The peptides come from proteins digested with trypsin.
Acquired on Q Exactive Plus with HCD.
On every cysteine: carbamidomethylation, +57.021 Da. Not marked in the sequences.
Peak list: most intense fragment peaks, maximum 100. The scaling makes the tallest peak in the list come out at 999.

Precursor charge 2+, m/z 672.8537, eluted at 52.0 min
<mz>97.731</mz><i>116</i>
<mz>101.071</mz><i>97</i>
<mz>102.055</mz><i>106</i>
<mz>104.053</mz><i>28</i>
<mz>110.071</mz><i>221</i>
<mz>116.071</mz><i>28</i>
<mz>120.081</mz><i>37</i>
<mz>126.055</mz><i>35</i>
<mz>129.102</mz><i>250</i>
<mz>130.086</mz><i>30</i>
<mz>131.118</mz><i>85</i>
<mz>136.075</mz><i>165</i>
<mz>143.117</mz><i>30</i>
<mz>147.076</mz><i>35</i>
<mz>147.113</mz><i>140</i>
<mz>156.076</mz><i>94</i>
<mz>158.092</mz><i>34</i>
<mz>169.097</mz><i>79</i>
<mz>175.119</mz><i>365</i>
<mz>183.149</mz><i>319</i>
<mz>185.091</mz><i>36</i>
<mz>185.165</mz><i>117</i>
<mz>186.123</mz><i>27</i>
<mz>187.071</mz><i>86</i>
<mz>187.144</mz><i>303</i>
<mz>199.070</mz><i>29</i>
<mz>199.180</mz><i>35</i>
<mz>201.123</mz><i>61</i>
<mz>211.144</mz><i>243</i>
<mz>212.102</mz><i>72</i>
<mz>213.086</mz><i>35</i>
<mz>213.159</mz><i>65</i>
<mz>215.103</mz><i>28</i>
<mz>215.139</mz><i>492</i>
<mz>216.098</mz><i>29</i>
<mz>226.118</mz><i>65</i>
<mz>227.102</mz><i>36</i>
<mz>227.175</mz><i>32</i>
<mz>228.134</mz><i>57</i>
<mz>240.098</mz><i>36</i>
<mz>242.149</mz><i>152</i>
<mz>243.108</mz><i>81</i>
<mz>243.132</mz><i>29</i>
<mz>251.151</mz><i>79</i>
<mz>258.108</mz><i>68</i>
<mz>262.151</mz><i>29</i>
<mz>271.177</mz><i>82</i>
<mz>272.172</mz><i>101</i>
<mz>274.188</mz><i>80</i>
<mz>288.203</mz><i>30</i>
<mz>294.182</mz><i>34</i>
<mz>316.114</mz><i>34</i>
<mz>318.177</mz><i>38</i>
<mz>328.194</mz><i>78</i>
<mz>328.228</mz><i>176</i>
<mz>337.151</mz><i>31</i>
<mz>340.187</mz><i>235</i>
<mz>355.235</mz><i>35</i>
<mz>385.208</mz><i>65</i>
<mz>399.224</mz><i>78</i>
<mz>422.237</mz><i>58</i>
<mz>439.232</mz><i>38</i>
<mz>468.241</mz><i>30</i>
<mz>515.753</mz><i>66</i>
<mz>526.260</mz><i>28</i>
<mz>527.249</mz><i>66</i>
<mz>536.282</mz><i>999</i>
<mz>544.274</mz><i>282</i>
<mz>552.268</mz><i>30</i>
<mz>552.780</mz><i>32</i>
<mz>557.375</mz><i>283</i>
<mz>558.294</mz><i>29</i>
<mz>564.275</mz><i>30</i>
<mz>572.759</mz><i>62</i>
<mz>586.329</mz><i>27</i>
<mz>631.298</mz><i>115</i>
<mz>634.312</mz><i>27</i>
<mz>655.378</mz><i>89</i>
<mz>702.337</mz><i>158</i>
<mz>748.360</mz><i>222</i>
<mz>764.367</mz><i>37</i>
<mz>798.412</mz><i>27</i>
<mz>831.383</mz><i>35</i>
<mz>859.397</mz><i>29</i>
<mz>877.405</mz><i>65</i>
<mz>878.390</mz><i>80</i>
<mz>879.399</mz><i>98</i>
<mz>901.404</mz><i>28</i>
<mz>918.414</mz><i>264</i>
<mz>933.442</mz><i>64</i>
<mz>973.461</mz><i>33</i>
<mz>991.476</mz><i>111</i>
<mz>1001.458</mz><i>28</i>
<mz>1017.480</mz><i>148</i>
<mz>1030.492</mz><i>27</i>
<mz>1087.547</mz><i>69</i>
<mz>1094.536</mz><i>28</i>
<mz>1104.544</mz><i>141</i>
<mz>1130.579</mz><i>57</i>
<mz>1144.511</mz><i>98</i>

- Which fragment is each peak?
  102.055 Imm-E, 129.102 y1-H2O, 130.086 y1-NH3, 147.113 y1, 186.123 y2-H2O, 187.144 a2, 215.139 b2, 318.177 y3, 328.228 b3, 526.260 y5-H2O, 527.249 y5-NH3, 544.274 y5, 631.298 y6, 702.337 y7, 831.383 y8, 901.404 y9-NH3, 918.414 y9, 1017.480 y10, 1130.579 y11

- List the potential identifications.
  TLIVSEASPENGK, probability 99%